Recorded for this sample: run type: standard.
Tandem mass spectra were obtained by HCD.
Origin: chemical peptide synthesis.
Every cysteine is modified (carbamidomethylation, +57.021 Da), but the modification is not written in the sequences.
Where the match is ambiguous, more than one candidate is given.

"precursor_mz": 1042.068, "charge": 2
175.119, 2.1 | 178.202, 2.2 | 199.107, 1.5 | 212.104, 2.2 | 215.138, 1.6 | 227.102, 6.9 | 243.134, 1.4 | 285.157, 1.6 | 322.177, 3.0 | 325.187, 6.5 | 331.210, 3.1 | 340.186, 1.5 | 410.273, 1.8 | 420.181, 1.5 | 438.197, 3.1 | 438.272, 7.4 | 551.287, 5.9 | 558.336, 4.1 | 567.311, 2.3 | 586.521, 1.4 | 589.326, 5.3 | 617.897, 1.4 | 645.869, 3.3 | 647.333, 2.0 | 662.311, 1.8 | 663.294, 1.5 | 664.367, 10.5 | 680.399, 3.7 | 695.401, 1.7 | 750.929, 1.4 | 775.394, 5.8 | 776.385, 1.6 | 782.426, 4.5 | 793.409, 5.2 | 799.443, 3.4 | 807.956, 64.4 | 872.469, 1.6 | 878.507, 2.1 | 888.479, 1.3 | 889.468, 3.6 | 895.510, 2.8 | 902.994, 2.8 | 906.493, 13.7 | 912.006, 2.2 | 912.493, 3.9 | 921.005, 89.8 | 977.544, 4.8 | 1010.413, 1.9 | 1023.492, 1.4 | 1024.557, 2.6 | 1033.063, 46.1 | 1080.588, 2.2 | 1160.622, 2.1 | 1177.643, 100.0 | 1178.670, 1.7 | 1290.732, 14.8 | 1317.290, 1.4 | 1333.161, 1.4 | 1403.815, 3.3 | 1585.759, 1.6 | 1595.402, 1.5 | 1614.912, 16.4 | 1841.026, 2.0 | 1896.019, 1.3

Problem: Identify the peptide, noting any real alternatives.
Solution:
1. ELPEPNLLPGQLSHGAVGVR | very high, 99%

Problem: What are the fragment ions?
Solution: 175.119 [y1]; 199.107 [internal PE-CO]; 212.104 [internal PN]; 215.138 [a2]; 227.102 [internal PE]; 243.134 [b2]; 285.157 [internal GAVG]; 322.177 [b3-H2O]; 325.187 [internal PNL]; 331.210 [y3]; 340.186 [b3]; 438.197 [internal PEPN]; 438.272 [internal PNLL]; 558.336 [y6]; 589.326 [y12²⁺]; 645.869 [y13²⁺]; 662.311 [b6-H2O]; 663.294 [b6-NH3]; 664.367 [internal PEPNLL]; 695.401 [y7]; 775.394 [b7-H2O]; 776.385 [b7-NH3]; 782.426 [y8]; 793.409 [b7]; 799.443 [y16-NH3²⁺]; 807.956 [y16²⁺]; 872.469 [y17²⁺]; 888.479 [b8-H2O]; 889.468 [b8-NH3]; 895.510 [y9]; 906.493 [b8]; 912.006 [y18-H2O²⁺]; 912.493 [y18-NH3²⁺]; 921.005 [y18²⁺]; 977.544 [y19²⁺]; 1033.063 [precursor-H2O²⁺]; 1080.588 [y11]; 1160.622 [y12-NH3]; 1177.643 [y12]; 1290.732 [y13]; 1403.815 [y14]; 1614.912 [y16]